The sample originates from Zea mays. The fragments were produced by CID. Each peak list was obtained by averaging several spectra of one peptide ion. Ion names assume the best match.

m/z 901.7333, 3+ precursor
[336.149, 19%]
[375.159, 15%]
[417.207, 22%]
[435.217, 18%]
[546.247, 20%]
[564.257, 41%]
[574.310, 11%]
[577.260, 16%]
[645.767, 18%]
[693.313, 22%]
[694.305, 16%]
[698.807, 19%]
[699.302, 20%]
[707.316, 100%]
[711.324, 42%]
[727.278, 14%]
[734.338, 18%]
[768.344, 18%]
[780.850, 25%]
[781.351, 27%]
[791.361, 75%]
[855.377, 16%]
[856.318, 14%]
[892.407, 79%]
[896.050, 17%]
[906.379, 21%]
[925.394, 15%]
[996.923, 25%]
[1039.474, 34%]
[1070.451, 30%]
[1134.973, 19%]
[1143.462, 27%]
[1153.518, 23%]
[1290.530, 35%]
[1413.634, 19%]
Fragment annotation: 574.310 [y5], 734.338 [y6], 791.361 [y7], 892.407 [y8], 1039.474 [y9], 1153.518 [y10], 577.260 [y10++], 1413.634 [y12], 707.316 [y12++], 780.850 [y13++], 996.923 [y17++], 1070.451 [y18++], 1134.973 [y19++], 336.149 [b3], 435.217 [b4], 564.257 [b5], 711.324 [b6], 768.344 [b7], 855.377 [b8], 1143.462 [b10], 1290.530 [b11], 698.807 [y12-NH3++], 417.207 [b4-H2O], 546.247 [b5-H2O], 693.313 [b6-H2O], 896.050 [precursor-NH3+++], 375.159 [PYN internal], 694.305 [b6-H2O M+1], 699.302 [y12-NH3++ M+1], 781.351 [y13++ M+1]
Best match: AYTVEFGSC(cam)QFPYNFTGC(cam)QDLAK
Certainty: 0.99
Matched intensity: 91% | Bonds covered: 14 of 22 | Protein's organism: Zea mays